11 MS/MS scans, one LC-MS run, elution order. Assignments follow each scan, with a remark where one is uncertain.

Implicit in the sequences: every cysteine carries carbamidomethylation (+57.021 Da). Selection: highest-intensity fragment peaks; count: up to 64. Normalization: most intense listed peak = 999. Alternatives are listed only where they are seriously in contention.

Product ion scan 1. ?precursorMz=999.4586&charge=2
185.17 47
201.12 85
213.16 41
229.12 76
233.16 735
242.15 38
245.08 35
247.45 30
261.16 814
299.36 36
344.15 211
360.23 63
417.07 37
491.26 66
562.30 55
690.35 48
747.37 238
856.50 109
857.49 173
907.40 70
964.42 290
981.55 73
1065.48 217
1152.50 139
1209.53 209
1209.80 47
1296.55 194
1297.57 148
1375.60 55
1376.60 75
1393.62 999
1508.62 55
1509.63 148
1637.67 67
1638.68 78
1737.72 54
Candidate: FLVEDPSGSTGCGGAASSAAR picked at isotope +1
ID confidence: 99%
Explained intensity: 87% | From protein: EF-hand domain-containing protein (LMXM_33_1030, E9B4S5) | Observed mass: 1996.903 Da (M+1 peak)
Interpreted peaks:
185.17,int LV-CO
201.12,int VE-CO
213.16,int LV
229.12,int VE
233.16,a_2
245.08,int ED
261.16,b_2
344.15,int VED
360.23,b_3
491.26,y_5
562.30,y_6
690.35,y_8
747.37,y_9
907.40,y_10
964.42,y_11
1065.48,y_12
1152.50,y_13
1209.53,y_14
1296.55,y_15
1375.60,y_16-H2O
1376.60,y_16-NH3
1393.62,y_16
1508.62,y_17
1509.63,y_17 13C
1637.67,y_18
1638.68,y_18 13C

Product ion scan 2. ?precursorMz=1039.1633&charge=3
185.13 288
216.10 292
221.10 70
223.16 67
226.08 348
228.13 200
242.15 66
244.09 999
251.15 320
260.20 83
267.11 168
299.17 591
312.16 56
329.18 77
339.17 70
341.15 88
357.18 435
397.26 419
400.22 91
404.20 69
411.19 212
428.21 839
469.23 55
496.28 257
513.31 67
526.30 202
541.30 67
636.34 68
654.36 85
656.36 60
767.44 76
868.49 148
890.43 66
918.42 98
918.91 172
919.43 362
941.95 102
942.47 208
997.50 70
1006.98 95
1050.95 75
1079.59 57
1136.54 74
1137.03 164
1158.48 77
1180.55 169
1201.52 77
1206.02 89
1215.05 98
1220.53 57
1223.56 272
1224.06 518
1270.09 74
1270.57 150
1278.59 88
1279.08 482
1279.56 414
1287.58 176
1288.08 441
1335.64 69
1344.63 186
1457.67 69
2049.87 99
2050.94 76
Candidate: ALNEIQSSMEESQEQ[+0.9840]RDEAATLQEHLK
ID confidence: 45%
Other possibilities: ALNEIQSSMEESQ[+0.9840]EQRDEAATLQEHLK, probability 40%; anything else, probability 15%
The doubt is over which residue is modified.
From protein: Cytoplasmic dynein 2 heavy chain 1 (LMXM_27_1750, E9AZ75) | Observed mass: 3114.468 Da
Interpreted peaks (top candidate):
185.13,b_2
216.10,int QS
223.16,int HL-CO
226.08,int NE-H2O
228.13,int LN
242.15,int IQ
244.09,int NE
251.15,int HL
260.20,y_2
267.11,int EH
299.17,b_3
329.18,int IQS
339.17,int LNE-H2O
357.18,int LNE
397.26,y_3
400.22,a_4
411.19,b_4-NH3
428.21,b_4
513.31,a_5
526.30,y_4
541.30,b_5
636.34,y_5-H2O
654.36,y_5
767.44,y_6
868.49,y_7
890.43,y_15-NH3^2
942.47,y_16^2
1006.98,y_17^2
1137.03,y_19^2
1180.55,y_20^2
1215.05,y_21-H2O^2
1224.06,y_21^2
1279.08,y_22-H2O^2
1279.56,y_22-NH3^2
1288.08,y_22^2
1335.64,y_23-H2O^2
1344.63,y_23^2
1457.67,y_25-NH3^2

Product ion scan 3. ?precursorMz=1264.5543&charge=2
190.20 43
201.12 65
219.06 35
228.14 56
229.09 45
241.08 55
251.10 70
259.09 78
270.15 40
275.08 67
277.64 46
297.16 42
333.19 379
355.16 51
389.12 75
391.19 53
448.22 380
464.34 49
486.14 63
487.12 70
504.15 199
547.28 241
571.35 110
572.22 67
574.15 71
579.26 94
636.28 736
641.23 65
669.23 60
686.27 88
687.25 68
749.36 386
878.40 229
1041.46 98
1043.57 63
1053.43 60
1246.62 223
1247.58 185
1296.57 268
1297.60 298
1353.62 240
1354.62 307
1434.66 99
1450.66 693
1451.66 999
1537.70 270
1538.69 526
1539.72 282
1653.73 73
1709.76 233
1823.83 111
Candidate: SLCGGNDLGDSPGPGTYEIGMGSER picked at isotope +2
ID confidence: 95%
Explained intensity: 63% | From protein: Sperm-tail PG-rich repeat (LMXM_34_3925, E9B6S0) | Observed mass: 2527.094 Da (M+2 peak)
Interpreted peaks:
201.12,b_2
229.09,int GGN
275.08,int CGG
391.19,y_3
448.22,y_4
572.22,b_6-NH3
579.26,y_5
636.28,y_6
687.25,b_7-NH3
749.36,y_7
878.40,y_8
1041.46,y_9
1296.57,y_12
1353.62,y_13
1354.62,y_13 13C
1450.66,y_14
1451.66,y_14 13C
1537.70,y_15
1538.69,y_15 13C
1709.76,y_17

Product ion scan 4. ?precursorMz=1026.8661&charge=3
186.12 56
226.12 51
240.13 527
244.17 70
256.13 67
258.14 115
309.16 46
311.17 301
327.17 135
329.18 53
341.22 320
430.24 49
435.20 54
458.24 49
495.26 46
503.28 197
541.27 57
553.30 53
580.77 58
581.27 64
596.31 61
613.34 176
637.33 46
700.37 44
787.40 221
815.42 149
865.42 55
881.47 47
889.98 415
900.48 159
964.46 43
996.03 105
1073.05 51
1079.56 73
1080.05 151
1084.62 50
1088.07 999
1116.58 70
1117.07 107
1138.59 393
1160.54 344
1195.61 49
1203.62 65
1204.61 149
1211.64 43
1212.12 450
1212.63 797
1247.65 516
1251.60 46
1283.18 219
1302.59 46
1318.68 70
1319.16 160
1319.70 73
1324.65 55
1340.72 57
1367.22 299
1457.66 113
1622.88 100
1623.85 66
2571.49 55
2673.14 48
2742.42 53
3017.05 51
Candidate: LGSSPAAAFTPSPDRPGQQQALLSSPGNAVR picked at isotope +1
ID confidence: 99%
Explained intensity: 69% | From protein: Cyclic nucleotide-binding domain-containing protein (LMXM_08_29_1040, E9ALW8) | Observed mass: 3077.576 Da (M+1 peak)
Interpreted peaks:
240.13,b_3-H2O
256.13,int SPA
258.14,b_3
311.17,int PAAA
327.17,b_4-H2O
495.26,b_6-H2O
596.31,y_6-NH3
613.34,y_6
637.33,b_8-H2O
700.37,y_7
787.40,y_8
881.47,y_17-NH3^2
889.98,y_17^2
900.48,y_9
996.03,y_19^2
1079.56,y_21-NH3^2
1080.05,y_21-NH3^2 13C
1084.62,y_11
1088.07,y_21^2
1138.59,y_22^2
1203.62,y_23-NH3^2
1212.12,y_23^2
1212.63,y_23^2 13C
1247.65,y_24^2
1283.18,y_25^2
1318.68,y_26^2
1340.72,y_13
1367.22,y_27^2
1622.88,y_16

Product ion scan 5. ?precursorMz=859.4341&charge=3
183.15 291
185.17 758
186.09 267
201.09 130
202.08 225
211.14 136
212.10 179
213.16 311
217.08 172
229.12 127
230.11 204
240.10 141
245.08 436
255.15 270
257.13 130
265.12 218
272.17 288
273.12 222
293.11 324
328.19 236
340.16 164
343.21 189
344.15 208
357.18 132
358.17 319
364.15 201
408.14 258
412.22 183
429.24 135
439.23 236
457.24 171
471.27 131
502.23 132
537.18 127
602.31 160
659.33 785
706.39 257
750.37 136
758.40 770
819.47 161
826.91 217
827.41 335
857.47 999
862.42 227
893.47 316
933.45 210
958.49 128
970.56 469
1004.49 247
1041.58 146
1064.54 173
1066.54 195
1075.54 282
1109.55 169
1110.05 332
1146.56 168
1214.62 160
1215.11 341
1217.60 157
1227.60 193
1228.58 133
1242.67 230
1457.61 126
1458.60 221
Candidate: ATGGAVQAM[+15.9949]QATSAASNAIVVGMQAPR picked at isotope +2
ID confidence: 95%
Explained intensity: 39% | From protein: Uncharacterized protein (LMXM_11_1030, E9ANP7) | Observed mass: 2575.280 Da (M+2 peak)
Interpreted peaks:
186.09,int GGA
212.10,b_3-H2O
230.11,b_3
255.15,y_2-NH3
272.17,y_2
273.12,int ASN
340.16,b_5-H2O
343.21,y_3
358.17,b_5
429.24,y_8^2
439.23,b_6-H2O
457.24,b_6
471.27,y_4
602.31,y_5
659.33,y_6
758.40,y_7
857.47,y_8
970.56,y_9
1041.58,y_10
1242.67,y_12

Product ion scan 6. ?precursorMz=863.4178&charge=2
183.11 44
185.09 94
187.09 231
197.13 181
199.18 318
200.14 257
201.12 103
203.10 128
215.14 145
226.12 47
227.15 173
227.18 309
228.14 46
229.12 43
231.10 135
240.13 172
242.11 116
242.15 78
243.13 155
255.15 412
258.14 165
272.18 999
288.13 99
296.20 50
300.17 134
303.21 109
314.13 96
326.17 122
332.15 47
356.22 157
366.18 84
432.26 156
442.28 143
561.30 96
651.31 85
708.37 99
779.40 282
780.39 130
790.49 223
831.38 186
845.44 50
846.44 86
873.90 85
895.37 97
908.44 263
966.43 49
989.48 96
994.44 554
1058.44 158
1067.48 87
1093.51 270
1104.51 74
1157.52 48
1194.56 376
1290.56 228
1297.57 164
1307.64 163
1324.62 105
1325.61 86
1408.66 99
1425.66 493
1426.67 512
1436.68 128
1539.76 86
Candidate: WITETWEAFEERK picked at isotope +1
ID confidence: 99%
Explained intensity: 31% | From protein: Uncharacterized protein (LMXM_24_2330, E9AX79) | Observed mass: 1724.821 Da (M+1 peak)
Interpreted peaks:
272.18,a_2
300.17,b_2
303.21,y_2
314.13,int TET-H2O
332.15,int TET
432.26,y_3
561.30,y_4
708.37,y_5
779.40,y_6
908.44,y_7
1324.62,y_10
1425.66,y_11
1426.67,y_11 13C

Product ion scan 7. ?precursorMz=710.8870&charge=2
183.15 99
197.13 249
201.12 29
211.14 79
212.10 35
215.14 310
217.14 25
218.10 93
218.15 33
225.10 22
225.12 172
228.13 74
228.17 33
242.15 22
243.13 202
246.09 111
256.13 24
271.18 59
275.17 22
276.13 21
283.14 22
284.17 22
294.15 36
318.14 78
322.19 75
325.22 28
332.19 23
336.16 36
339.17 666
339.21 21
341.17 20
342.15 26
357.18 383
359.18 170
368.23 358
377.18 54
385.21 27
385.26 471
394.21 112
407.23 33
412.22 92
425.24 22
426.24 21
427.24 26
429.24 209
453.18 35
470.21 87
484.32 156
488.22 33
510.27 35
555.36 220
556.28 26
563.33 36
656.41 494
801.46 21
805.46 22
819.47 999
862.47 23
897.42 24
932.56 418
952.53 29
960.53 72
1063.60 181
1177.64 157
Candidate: ELNMLYTAVPLR picked at isotope +1
ID confidence: 99%
Explained intensity: 82% | From protein: Uncharacterized protein (LMXM_14_1430, E9APZ1) | Observed mass: 1419.759 Da (M+1 peak)
Interpreted peaks:
183.15,int PL-CO
197.13,int VP
211.14,int PL
215.14,a_2
218.10,int NM-CO
225.12,b_2-H2O
228.13,int LN
243.13,b_2
246.09,int NM
271.18,y_2-NH3
318.14,int YTA-H2O
336.16,int YTA
339.17,b_3-H2O
357.18,b_3
359.18,int LNM
368.23,y_3-NH3
385.26,y_3
470.21,b_4-H2O
484.32,y_4
488.22,b_4
555.36,y_5
656.41,y_6
801.46,y_7-H2O
819.47,y_7
932.56,y_8
1063.60,y_9
1177.64,y_10

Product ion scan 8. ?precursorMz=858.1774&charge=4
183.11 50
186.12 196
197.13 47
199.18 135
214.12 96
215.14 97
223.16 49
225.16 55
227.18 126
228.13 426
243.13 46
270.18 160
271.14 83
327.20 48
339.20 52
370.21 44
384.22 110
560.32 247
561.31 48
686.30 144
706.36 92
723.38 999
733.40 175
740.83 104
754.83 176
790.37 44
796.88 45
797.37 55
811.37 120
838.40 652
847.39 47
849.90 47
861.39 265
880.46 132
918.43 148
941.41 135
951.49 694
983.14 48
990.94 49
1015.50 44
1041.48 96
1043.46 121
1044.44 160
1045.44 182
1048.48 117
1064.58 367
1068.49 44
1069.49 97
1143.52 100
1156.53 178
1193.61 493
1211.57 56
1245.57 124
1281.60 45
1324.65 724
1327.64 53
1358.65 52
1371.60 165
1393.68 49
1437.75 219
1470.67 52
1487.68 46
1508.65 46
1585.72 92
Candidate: GVINVCGLTEHRVDSTDHLMEIIDYGNTIR picked at isotope +2
ID confidence: 90%
Explained intensity: 62% | From protein: Kinesin-like protein (LMXM_13_1610, E9API5) | Observed mass: 3428.680 Da (M+2 peak)
Interpreted peaks:
186.12,y_3-H2O^2
197.13,int LT-H2O
199.18,int II-CO
214.12,int NV
215.14,int LT
227.18,int II
228.13,int IN
243.13,int EI
270.18,b_3
327.20,int VIN
384.22,b_4
560.32,y_5
706.36,y_6-NH3
723.38,y_6
838.40,y_7
918.43,b_17-H2O^2
951.49,y_8
1015.50,y_26^3
1064.58,y_9
1193.61,y_10
1324.65,y_11
1437.75,y_12

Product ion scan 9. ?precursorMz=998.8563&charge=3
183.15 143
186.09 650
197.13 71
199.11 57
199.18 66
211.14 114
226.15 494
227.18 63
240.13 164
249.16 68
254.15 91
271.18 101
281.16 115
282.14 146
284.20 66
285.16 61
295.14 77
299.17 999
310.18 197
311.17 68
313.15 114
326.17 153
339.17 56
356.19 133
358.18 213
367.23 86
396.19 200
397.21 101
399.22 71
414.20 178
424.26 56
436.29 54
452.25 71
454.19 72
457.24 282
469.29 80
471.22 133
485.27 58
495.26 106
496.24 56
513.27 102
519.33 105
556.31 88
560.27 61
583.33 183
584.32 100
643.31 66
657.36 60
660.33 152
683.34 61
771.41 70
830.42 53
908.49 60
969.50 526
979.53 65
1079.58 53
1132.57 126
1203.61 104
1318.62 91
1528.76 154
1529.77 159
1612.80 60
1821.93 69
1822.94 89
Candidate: NAILGIDNAPKPIM[+15.9949]PLDAYPTNTVFYK picked at isotope +2
ID confidence: 90%
Other possibilities: NAILGIDN[+0.9840]APKPIM[+15.9949]PLDAYPTNTVFYK picked at isotope +1, probability 5%
The extra dalton could be deamidation or an isotope peak.
Explained intensity: 75% | From protein: Flagellar attachment zone protein 1 conserved domain-containing protein (LMXM_26_1960, E9AYH6) | Observed mass: 2993.547 Da (M+2 peak)
Interpreted peaks (top candidate):
183.15,int PI-CO
186.09,b_2
199.11,int PT
199.18,int IL-CO
211.14,int PI
226.15,int PK
227.18,int IL
271.18,a_3
281.16,b_3-H2O
282.14,b_3-NH3
284.20,int ILG
295.14,int PTN-H2O
299.17,b_3
310.18,y_2
313.15,int PTN
326.17,int PLD
358.18,int PIM[+15.9949]
397.21,int PLDA
399.22,int LGID
414.20,int IDNA
436.29,int PKPI
452.25,b_5-NH3
457.24,y_3
513.27,int PTNTV
556.31,y_4
560.27,int PLDAY
583.33,int PKPIM[+15.9949]
657.36,y_5
660.33,int PTNTVF
683.34,int PIM[+15.9949]PLD
771.41,y_6
969.50,y_8
979.53,b_10
1132.57,y_9
1203.61,y_10
1318.62,y_11
1528.76,y_13
1529.77,y_13 13C

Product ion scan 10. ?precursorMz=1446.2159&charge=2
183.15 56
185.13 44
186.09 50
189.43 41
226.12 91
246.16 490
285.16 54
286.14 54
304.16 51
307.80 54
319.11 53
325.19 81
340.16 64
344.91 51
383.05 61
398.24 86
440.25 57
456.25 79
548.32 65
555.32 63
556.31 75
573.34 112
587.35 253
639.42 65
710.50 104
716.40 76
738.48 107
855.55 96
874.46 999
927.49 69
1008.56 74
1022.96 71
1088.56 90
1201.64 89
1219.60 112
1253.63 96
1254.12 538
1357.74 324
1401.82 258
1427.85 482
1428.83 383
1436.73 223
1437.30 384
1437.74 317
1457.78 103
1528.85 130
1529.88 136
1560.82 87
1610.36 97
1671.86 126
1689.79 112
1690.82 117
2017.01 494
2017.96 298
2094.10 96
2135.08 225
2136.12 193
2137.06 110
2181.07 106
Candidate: GIVDAVRSEYEAQAAELVDSAELVEAR picked at isotope +1
ID confidence: 60%
Other possibilities: GIVDAVRSEYEAQ[+0.9840]AAELVDSAELVEAR, probability 25%; anything else, probability 15%
The extra dalton could be deamidation or an isotope peak.
From protein: Uncharacterized protein (LMXM_33_2560, E9B547) | Observed mass: 2890.417 Da (M+1 peak)
Interpreted peaks (top candidate):
246.16,y_2
286.14,int VDA
456.25,b_5
555.32,b_6
587.35,y_5
716.40,y_6
874.46,y_8
927.49,b_9
1088.56,y_10
1201.64,y_11
1219.60,b_11
1253.63,y_23^2
1436.73,precursor-H2O^2
1671.86,y_16
1689.79,b_16
2017.01,b_19

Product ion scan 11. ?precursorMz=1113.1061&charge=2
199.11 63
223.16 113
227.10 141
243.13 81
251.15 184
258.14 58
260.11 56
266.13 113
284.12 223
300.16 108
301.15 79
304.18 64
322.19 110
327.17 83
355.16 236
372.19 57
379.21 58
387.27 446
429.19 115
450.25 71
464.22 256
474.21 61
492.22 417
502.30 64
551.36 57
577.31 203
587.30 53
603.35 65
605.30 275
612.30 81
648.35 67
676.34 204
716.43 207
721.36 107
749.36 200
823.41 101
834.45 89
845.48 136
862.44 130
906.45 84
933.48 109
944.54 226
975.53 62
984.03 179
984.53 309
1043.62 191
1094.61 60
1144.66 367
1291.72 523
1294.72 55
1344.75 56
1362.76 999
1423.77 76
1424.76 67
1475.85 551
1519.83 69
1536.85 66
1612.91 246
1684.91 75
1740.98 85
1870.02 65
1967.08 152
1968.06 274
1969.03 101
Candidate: SAVPEGAHLAFTVVELTDVLR picked at isotope +1
ID confidence: 99%
Explained intensity: 75% | From protein: C2 domain-containing protein (LMXM_33_2540, E9B545) | Observed mass: 2224.198 Da (M+1 peak)
Interpreted peaks:
199.11,int PE-CO
223.16,int HL-CO
227.10,int PE
243.13,int EL
251.15,int HL
258.14,b_3
266.13,int GAH
284.12,int PEG
322.19,int AHL
355.16,int PEGA
379.21,int GAHL
387.27,y_3
492.22,int PEGAH
502.30,y_4
603.35,y_5
605.30,int PEGAHL
612.30,b_7
716.43,y_6
721.36,a_8
749.36,b_8
834.45,a_9
845.48,y_7
862.44,b_9
933.48,b_10
944.54,y_8
975.53,y_18-NH3^2
984.03,y_18^2
984.53,y_18^2 13C
1043.62,y_9
1144.66,y_10
1291.72,y_11
1344.75,y_12-H2O
1362.76,y_12
1475.85,y_13
1612.91,y_14
1740.98,y_16
1870.02,y_17
1967.08,y_18

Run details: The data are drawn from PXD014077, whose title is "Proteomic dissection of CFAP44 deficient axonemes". Sample organism: Leishmania mexicana MHOM/GT/2001/U1103. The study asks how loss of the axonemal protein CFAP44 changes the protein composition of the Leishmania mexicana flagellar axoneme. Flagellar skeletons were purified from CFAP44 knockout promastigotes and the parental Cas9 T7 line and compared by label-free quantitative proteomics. Conditions of this sample: strain: MHOM/GT/2001/U1103 Cas9 T7; material: flagellar skeletons (axonemes) of promastigotes; genotype: parental (Cas9 T7); extract: detergent- and salt-insoluble flagellar skeleton fraction. Cleavage enzyme: trypsin. These are HCD spectra acquired on Q Exactive.